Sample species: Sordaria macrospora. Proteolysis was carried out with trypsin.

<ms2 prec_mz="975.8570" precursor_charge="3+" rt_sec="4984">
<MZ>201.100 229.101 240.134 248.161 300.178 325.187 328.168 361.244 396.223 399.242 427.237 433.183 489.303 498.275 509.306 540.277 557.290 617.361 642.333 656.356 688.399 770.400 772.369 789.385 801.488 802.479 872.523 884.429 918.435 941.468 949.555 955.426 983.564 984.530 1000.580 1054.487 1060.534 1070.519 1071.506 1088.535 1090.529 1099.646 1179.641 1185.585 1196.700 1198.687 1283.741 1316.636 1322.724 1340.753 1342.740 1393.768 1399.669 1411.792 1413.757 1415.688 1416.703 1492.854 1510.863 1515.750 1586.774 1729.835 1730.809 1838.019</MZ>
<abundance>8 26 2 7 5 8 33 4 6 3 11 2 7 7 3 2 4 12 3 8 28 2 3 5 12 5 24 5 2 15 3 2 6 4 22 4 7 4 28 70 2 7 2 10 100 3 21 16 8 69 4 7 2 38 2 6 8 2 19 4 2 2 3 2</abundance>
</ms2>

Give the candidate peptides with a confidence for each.
AVEKEVNNGFPMVVAGSPVQAIAQQLTK
Assignment confidence: 0.99
Runners-up: n/a

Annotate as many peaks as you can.
int(PM) 229.101 | y_2 248.161 | y_5-H2O^2 300.178 | int(PVQ) 325.187 | int(PMV) 328.168 | y_3 361.244 | int(PVQA) 396.223 | int(PMVV) 427.237 | int(NNGF) 433.183 | y_4 489.303 | int(PMVVA) 498.275 | int(PVQAI) 509.306 | b_5 557.290 | y_5 617.361 | b_6 656.356 | y_6 688.399 | b_7 770.400 | y_7 801.488 | y_8 872.523 | b_9 941.468 | y_19-NH3^2 984.530 | y_9 1000.580 | b_10-H2O 1070.519 | b_10-NH3 1071.506 | b_10 1088.535 | y_10 1099.646 | b_11 1185.585 | y_11 1196.700 | y_12 1283.741 | b_12 1316.636 | y_13 1340.753 | y_14-H2O 1393.768 | y_14 1411.792 | b_13 1415.688 | b_13 13C 1416.703 | y_15-H2O 1492.854 | y_15 1510.863 | y_18 1838.019

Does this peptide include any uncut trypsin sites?
Missed cleavage count: 1; located after K4.

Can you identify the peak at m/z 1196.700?
m/z 1196.700 is assigned as y_11, that is, the last 11 residues (PVQAIAQQLTK), charge 1+.

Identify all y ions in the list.
y2, y3, y4, y5, y6, y7, y8, y9, y10, y11, y12, y13, y14, y15 and y18.